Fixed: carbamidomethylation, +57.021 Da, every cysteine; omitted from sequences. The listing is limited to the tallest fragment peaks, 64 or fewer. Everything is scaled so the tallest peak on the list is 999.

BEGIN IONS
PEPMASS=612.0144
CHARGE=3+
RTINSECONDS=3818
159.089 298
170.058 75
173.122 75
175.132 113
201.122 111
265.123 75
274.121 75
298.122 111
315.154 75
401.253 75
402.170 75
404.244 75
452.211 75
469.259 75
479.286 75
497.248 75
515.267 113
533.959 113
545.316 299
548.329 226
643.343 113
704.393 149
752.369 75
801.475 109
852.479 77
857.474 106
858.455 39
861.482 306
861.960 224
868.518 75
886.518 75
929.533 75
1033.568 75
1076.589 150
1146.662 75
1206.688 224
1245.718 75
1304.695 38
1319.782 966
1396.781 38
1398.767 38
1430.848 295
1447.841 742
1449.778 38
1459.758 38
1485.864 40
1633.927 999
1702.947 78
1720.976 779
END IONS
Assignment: ISWQLLFLERPLYR (0.90)
Mods: none | Share of listed intensity explained: 63% | Measured neutral mass: 1833.021 Da
Peak assignments: 548.329 y4, 1206.688 y9, 1319.782 y10, 1447.841 y11, 1633.927 y12, 545.316 y12^3, 1720.976 y13, 201.122 b2, 515.267 b4, 929.533 y7-17, 1076.589 y8-17, 1702.947 y13-18, 852.479 y13-17^2, 497.248 b4-18, 274.121 int(SW), 159.089 Imm-W

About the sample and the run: The peptides result from digestion with trypsin.